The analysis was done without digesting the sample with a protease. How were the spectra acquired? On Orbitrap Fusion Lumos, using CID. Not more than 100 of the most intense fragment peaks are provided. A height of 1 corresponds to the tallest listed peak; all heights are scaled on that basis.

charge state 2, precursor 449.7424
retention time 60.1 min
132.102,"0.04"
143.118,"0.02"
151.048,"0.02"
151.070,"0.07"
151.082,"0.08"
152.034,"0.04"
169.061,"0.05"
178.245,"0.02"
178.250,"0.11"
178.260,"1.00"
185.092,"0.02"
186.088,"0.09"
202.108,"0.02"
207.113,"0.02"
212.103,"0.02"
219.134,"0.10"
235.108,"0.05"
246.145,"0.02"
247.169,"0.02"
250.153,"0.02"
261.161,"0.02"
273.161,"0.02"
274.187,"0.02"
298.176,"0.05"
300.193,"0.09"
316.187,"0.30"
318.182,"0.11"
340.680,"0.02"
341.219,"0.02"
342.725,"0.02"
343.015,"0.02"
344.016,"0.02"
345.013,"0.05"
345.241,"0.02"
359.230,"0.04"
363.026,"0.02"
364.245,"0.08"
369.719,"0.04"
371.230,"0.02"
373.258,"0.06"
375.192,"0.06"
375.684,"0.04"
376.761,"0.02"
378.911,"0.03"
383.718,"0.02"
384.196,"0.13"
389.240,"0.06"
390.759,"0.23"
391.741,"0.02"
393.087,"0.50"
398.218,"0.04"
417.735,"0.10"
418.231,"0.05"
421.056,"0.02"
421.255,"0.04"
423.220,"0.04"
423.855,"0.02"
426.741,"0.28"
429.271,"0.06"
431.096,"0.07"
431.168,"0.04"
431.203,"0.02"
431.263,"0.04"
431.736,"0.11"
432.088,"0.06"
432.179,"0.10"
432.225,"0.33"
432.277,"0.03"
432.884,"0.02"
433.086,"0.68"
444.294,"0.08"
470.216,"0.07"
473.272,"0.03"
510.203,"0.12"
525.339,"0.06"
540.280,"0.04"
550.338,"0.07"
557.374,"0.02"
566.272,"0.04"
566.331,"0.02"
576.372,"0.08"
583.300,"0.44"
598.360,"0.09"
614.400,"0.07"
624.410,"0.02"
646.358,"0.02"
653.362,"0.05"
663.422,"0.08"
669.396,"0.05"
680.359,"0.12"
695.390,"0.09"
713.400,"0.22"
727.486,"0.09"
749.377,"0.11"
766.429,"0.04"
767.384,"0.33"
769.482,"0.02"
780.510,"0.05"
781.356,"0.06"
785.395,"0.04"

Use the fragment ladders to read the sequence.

In neutral form, the 2+ precursor at m/z 449.7424 has a mass of 897.470 Da.

y ions in order from the C-terminus, measured from water plus a proton (19.018):
y1 132.102: +113.084 = L/I
y2 219.134: +87.032 = S
y3 316.187: +97.053 = P
y4 429.271: +113.084 = L/I
y5 566.331: +137.060 = H
y6 713.400: +147.069 = F
Difference between MH+ and the last y ion: 185.08 = a gap that could be A + N, or G + Q

In the b series, reading runs from the N-terminus and begins at a proton (1.007):
b2 186.088: +185.081 = a gap that could be A + N, or G + Q
b4 470.216: +284.128 = a gap that could be F + H
b5 583.300: +113.084 = L/I
b6 680.359: +97.059 = P
b7 767.384: +87.025 = S
MH+ less water exceeds the last b ion by 113.08, corresponding to L/I

From these steps alone: [185.081 Da]FHLPSL. Any L could be I.

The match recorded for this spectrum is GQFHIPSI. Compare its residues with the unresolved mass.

GQ weighs 185.080, for the gap of 185.081.
Total: 897.471 Da calculated, 897.470 Da from the precursor.

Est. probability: 99%
Peak labels:
y1 132.102
b2-17 169.061
b2 186.088
y2 219.134
y3-18 298.176
y3 316.187
b6^2 340.680
b7-18^2 375.192
b7-17^2 375.684
b7^2 384.196
int(FHI) 398.218
y4 429.271
b4 470.216
b5-17 566.272
y5 566.331
b5 583.300
b6 680.359
y6-18 695.390
y6 713.400
b7-18 749.377
b7 767.384
Apparently also in the isolation window: GTAPVNLNI/2 at m/z 449.75, with y2 246.145, y3 359.230, y4 473.272, b6 540.280, b7 653.362, y6 669.396